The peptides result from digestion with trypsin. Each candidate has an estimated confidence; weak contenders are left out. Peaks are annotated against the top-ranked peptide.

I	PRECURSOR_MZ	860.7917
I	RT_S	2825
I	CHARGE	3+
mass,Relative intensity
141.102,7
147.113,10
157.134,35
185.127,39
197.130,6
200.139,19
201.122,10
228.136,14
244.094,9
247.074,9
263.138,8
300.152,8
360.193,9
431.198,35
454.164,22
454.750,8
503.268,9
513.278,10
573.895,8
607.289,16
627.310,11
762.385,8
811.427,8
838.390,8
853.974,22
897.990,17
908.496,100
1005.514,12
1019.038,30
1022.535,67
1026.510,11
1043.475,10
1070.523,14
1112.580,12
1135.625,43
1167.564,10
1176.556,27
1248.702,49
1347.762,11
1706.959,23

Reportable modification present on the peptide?
No, there is none to report.

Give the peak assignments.
y1 +K	147.113
y4 +HTQ	513.278
y5 +N	627.310
y7 +AI	811.427
y8 +P	908.496
y8++	454.750
y9 +N	1022.535
y10 +L	1135.625
y11 +L	1248.702
y12 +V	1347.762
y15 +PVY	1706.959
y15++	853.974
y18++ +NES	1019.038
b2 +AL	185.127
b4 +MD	431.198
b10	1070.523
y9-NH3	1005.514
y9-NH3++	503.268
a2	157.134
internal PV	197.130
internal IN-CO	200.139
internal IN	228.136
internal NE	244.094
internal MD	247.074
internal VY	263.138
internal PVY	360.193

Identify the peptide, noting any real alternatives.
ALMDINESPVYVLLNPAINHTQK
Conf.: high, 99%

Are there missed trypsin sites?
The peptide contains none.

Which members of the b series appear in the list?
b2, b4 and b10.

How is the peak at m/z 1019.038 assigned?
mz=1019.038; ion=y18++; description=the last 18 residues (NESPVYVLLNPAINHTQK), charge 2+

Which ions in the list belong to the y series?
y1, y4, y5, y7, y8, y9, y10, y11, y12, y15 and y18.